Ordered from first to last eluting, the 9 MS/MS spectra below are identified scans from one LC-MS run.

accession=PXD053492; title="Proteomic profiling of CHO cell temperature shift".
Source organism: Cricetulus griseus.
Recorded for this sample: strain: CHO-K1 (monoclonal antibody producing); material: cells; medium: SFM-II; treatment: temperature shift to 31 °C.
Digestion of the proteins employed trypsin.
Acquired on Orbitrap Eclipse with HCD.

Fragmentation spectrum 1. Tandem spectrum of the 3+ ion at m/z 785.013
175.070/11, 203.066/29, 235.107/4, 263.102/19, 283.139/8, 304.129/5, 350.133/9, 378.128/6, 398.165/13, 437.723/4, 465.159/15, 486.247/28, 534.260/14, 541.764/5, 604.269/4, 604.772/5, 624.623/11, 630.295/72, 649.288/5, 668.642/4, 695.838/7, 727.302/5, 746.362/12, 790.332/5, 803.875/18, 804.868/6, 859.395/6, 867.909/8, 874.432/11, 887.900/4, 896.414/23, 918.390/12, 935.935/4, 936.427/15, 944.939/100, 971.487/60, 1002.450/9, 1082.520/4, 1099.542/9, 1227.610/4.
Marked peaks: 175.07 -> a2; 203.07 -> b2; 235.11 -> DF-CO internal; 263.10 -> DF internal; 283.14 -> PGQ internal; 350.13 -> b3; 378.13 -> DFD internal; 398.17 -> DPGQ internal; 437.72 -> y8(2+); 465.16 -> b4; 486.25 -> y9(2+); 534.26 -> y5; 541.76 -> y10-NH3(2+); 649.29 -> y6; 668.64 -> y18(3+); 695.84 -> y12(2+); 746.36 -> y13(2+); 803.88 -> y14(2+); 859.40 -> y15-NH3(2+); 867.91 -> y15(2+); 874.43 -> y8; 887.90 -> y16-NH3(2+); 896.41 -> y16(2+); 935.94 -> y17-H2O(2+); 936.43 -> y17-NH3(2+); 944.94 -> y17(2+); 971.49 -> y9; 1002.45 -> y18(2+); 1082.52 -> y10-NH3; 1099.54 -> y10; 1227.61 -> y11
ID: SDFDPGQDTYQQPPKDSSGQR
Confidence: 99%
Monoisotopic mass: 2352.0254 Da
Organism: Cricetulus griseus
Observed mass: 2352.017 Da

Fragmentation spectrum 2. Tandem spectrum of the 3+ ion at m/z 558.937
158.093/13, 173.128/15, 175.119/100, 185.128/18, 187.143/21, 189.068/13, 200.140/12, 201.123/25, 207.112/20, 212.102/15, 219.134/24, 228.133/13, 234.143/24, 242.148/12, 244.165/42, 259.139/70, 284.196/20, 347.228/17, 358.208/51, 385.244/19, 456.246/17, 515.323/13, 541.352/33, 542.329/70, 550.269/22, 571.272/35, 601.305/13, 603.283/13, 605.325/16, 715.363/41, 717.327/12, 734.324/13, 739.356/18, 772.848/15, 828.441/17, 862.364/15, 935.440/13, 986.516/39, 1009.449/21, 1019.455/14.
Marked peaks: 158.09 -> y1-NH3; 175.12 -> y1; 242.15 -> b2; 603.28 -> y5; 717.33 -> y12(2+); 734.32 -> y6; 772.85 -> y13-NH3(2+); 1009.45 -> y8
ID: IQSSHIFQMENANR
Confidence: 90%
Monoisotopic mass: 1673.7944 Da
Observed mass: 1673.789 Da

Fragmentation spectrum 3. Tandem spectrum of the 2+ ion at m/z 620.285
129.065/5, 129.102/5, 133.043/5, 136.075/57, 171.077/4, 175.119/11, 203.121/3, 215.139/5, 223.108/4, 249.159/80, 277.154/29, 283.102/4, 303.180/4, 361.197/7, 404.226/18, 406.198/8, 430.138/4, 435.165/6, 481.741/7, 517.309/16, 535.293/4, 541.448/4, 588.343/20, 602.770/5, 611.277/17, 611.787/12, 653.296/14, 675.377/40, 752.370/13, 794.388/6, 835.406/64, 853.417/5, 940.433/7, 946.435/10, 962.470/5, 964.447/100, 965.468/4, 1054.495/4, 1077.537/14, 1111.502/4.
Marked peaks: 136.08 -> imm. Y; 175.12 -> y1; 283.10 -> b3-NH3; 361.20 -> y2; 611.28 -> precursor-H2O(2+); 653.30 -> y4; 752.37 -> y5; 835.41 -> y6-H2O; 853.42 -> y6; 1054.50 -> y8; 1111.50 -> y9
ID: QGNSTVYEWR
Confidence: 99%
Monoisotopic mass: 1238.5680 Da
Observed mass: 1238.555 Da
Further peaks fit a co-eluting peptide: YLEC(+57.02)SALTQR [z=2] - 277.15 -> b2; 404.23 -> y3; 406.20 -> b3; 517.31 -> y4; 588.34 -> y5; 675.38 -> y6; 964.45 -> y8; 1077.54 -> y9

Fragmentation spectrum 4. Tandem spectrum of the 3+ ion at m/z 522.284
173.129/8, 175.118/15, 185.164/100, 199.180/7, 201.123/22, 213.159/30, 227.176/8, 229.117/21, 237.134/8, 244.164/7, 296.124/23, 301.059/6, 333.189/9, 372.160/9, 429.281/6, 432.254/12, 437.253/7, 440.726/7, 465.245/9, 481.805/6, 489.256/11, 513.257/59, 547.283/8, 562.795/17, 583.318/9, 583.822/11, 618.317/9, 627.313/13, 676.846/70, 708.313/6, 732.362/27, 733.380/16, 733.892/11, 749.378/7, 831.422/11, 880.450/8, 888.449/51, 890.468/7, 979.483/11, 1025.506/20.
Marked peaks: 175.12 -> y1; 185.16 -> a2; 201.12 -> VE-CO internal; 213.16 -> b2; 229.12 -> VE internal; 237.13 -> VH internal; 333.19 -> y3; 432.25 -> y4; 465.25 -> VEVH internal; 513.26 -> y10(2+); 547.28 -> y5; 562.80 -> y11(2+); 627.31 -> y12(2+); 676.85 -> y13(2+); 732.36 -> y7; 733.38 -> y14(2+); 831.42 -> y8; 888.45 -> y9; 1025.51 -> y10
ID: VIVEVHGVGQDVASR
Confidence: 99%
Monoisotopic mass: 1563.8369 Da
Observed mass: 1563.830 Da

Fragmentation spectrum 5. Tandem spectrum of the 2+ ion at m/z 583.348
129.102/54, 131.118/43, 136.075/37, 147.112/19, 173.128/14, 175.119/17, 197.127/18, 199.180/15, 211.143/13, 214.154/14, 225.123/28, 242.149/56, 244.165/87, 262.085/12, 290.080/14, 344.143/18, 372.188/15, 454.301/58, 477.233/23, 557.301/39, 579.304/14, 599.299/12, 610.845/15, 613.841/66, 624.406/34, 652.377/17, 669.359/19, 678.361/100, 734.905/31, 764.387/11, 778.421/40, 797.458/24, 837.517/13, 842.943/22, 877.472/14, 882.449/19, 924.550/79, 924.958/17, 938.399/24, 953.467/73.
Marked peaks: 129.10 -> y1-H2O; 147.11 -> y1; 214.15 -> a2; 225.12 -> b2-NH3; 242.15 -> b2; 244.17 -> y2; 372.19 -> SNVA internal; 454.30 -> y4; 624.41 -> y6; 837.52 -> y8; 924.55 -> y9
ID: LQSNVAVPIPK
Confidence: 99%
Monoisotopic mass: 1164.6867 Da
Observed mass: 1164.681 Da

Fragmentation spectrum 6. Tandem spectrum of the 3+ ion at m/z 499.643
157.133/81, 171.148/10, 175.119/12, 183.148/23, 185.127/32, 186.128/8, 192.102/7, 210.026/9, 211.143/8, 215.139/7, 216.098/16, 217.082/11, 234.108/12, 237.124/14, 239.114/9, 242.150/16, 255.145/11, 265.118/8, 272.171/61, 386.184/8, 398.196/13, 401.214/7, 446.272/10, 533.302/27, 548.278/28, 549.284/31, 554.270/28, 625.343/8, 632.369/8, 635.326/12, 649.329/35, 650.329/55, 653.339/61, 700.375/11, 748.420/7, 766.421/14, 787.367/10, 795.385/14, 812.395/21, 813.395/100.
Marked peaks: 171.15 -> a2; 175.12 -> y1; 446.27 -> y4; 533.30 -> y5; 632.37 -> y6
ID: VVGKPVLTAVSGITR
Confidence: 90%
Monoisotopic mass: 1495.9086 Da
Observed mass: 1495.907 Da

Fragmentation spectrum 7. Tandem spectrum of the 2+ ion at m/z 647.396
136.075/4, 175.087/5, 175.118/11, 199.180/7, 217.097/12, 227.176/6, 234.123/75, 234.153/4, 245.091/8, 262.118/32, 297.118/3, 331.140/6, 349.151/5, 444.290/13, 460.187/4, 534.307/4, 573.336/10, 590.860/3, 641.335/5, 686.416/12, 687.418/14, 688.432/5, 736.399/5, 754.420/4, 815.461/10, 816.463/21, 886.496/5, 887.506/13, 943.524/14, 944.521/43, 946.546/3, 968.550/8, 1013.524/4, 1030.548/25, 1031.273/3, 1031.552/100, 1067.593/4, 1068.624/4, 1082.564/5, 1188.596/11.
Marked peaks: 175.12 -> y1; 199.18 -> a2; 227.18 -> b2; 534.31 -> y9(2+); 590.86 -> y10(2+); 641.34 -> y5; 736.40 -> y6-H2O; 754.42 -> y6; 968.55 -> y8
ID: ILVTLLHSLER
Confidence: 90%
Monoisotopic mass: 1292.7816 Da
Observed mass: 1292.777 Da
Further peaks fit a co-eluting peptide: NFSGAELEGLVR [z=2] - 262.12 -> b2; 349.15 -> b3; 444.29 -> y4; 573.34 -> y5; 686.42 -> y6; 815.46 -> y7; 886.50 -> y8; 943.52 -> y9; 1030.55 -> y10

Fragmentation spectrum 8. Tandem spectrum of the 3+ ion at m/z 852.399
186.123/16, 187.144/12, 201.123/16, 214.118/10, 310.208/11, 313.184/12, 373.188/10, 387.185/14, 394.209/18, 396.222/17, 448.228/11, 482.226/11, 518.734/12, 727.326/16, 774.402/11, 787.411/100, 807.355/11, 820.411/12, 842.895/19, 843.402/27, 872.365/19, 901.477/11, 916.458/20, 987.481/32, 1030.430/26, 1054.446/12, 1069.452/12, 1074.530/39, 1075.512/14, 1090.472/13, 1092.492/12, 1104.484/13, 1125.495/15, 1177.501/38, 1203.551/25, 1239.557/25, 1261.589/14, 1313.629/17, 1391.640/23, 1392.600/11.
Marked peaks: 394.21 -> y6(2+); 396.22 -> b4; 448.23 -> y3; 727.33 -> b7; 787.41 -> y6; 807.36 -> b8-NH3; 916.46 -> y7; 987.48 -> y8; 1074.53 -> y9; 1125.50 -> b11; 1203.55 -> y10; 1239.56 -> b12
ID: LGPQESDPTEANLESAEPELC(+57.02)IR
Confidence: 90%
Monoisotopic mass: 2554.1857 Da
Observed mass: 2554.175 Da

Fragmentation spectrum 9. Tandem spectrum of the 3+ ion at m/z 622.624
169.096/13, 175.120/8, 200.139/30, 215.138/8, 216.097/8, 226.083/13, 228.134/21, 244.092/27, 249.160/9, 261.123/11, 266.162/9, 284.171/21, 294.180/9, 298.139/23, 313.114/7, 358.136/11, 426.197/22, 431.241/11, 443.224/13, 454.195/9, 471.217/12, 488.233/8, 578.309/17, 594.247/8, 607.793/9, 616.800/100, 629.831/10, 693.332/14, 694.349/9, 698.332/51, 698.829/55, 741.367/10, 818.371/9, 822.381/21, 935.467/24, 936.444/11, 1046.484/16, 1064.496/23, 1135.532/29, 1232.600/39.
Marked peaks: 169.10 -> PA internal; 200.14 -> NI-CO internal; 216.10 -> a3; 226.08 -> b3-H2O; 228.13 -> NI internal; 244.09 -> b3; 261.12 -> YP internal; 266.16 -> y2-H2O; 284.17 -> y2; 298.14 -> PAE internal; 358.14 -> b4; 431.24 -> y3; 443.22 -> a5; 454.20 -> b5-NH3; 471.22 -> b5; 578.31 -> y4; 607.79 -> y10-H2O(2+); 616.80 -> y10(2+); 693.33 -> y5; 698.33 -> y11(2+); 698.83 -> y11(2+) 13C; 822.38 -> y6; 935.47 -> y7; 1046.48 -> y8-H2O; 1064.50 -> y8; 1135.53 -> y9; 1232.60 -> y10
ID: GGENIYPAELEDFFHK
Confidence: 99%
Monoisotopic mass: 1864.8632 Da
Observed mass: 1864.850 Da